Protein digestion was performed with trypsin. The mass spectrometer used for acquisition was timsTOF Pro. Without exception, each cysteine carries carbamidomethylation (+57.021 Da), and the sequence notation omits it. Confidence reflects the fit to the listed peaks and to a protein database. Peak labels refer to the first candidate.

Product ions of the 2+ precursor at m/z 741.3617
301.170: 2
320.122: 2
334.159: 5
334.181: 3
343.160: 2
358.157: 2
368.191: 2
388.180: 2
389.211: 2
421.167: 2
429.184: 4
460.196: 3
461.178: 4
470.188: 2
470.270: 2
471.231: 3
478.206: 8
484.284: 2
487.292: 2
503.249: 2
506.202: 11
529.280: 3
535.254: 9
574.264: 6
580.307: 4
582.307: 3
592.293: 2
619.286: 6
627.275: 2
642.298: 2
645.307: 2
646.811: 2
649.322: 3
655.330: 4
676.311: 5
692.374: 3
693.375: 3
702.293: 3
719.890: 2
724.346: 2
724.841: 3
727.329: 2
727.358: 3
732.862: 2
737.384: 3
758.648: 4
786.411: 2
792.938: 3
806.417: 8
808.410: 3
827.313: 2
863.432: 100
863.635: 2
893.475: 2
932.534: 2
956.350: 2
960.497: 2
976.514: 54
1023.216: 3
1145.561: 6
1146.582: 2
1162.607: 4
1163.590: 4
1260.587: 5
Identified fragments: y7+ 863.432, y8+ 976.514, b4+ 506.202, y6+ 806.417, a4+ 478.206, b5+ 619.286, y9-NH3+ 1145.561, b6+ 676.311, y9+ 1162.607, y10++ 655.330, y5+ 692.374, int(WLGN) 471.231, b3+ 320.122, precursor-NH3++ 732.862
Ranked matches: {"GDFWLGNEQIFR": 0.85, "GDFWIGNEQIFR": 0.10}
The I/L forms fit the peaks equally well.
Modifications: none
Calculated mass: 1480.7099 Da
Error: -0.7 ppm
Bonds covered: 6 of 11
Observed mass: 1480.709 Da